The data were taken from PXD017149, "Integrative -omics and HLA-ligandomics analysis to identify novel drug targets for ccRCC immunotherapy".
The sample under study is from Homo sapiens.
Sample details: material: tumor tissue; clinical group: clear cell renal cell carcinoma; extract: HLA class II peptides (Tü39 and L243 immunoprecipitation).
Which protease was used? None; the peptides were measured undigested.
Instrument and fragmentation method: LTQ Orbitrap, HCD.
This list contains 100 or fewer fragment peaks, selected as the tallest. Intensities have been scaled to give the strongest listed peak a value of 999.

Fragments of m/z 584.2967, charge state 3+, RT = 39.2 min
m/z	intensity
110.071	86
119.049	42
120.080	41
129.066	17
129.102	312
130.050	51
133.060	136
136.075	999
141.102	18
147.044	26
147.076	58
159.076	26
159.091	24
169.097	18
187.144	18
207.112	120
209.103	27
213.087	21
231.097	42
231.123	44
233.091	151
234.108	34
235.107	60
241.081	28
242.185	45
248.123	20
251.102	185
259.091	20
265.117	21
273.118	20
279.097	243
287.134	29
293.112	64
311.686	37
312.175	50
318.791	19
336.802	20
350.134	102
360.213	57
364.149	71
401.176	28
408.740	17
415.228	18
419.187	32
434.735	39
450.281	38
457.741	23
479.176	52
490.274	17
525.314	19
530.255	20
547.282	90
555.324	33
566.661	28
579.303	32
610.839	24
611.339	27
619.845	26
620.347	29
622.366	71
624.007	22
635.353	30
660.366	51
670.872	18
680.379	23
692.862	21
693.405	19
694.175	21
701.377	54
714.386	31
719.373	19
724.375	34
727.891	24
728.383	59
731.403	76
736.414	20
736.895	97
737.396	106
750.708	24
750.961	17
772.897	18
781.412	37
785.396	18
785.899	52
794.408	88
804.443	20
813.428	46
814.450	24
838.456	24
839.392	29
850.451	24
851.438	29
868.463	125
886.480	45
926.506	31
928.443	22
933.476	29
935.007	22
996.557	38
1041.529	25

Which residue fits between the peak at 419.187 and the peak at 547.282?
Taking the difference yields 128.095, in agreement with lysine (K), residue mass 128.095.

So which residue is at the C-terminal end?
Asparagine, i.e. N.

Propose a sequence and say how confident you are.
YDAYELKHALKGAGTN
Conf.: very strong, 99%

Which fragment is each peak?
* 133.060 = y1
* 234.108 = y2
* 419.187 = y5
* 547.282 = y6
* 660.366 = y7
* 731.403 = y8
* 868.463 = y9
* 434.735 = y9^2
* 996.557 = y10
* 555.324 = y11^2
* 619.845 = y12^2
* 701.377 = y13^2
* 736.895 = y14^2
* 794.408 = y15^2
* 279.097 = b2
* 350.134 = b3
* 273.118 = y3-18
* 401.176 = y5-18
* 530.255 = y6-17
* 850.451 = y9-18
* 851.438 = y9-17
* 490.274 = y10-17^2
* 610.839 = y12-18^2
* 692.862 = y13-17^2
* 727.891 = y14-18^2
* 728.383 = y14-17^2
* 785.396 = y15-18^2
* 785.899 = y15-17^2
* 251.102 = a2
* 129.066 = internal-GA
* 159.076 = internal-GT
* 207.112 = internal-AY-28
* 209.103 = internal-HA
* 235.107 = internal-AY
* 242.185 = internal-LK
* 265.117 = internal-YE-28
* 287.134 = internal-GAGT
* 293.112 = internal-YE
* 364.149 = internal-AYE
* 450.281 = internal-LKHA
* 479.176 = internal-DAYE
* 110.071 = Imm-H
* 136.075 = Imm-Y
* 611.339 = y12-18^2 isotope
* 620.347 = y12^2 isotope
* 737.396 = y14^2 isotope

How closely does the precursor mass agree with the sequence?
Calc. m/z 584.2968, error -0.2 ppm.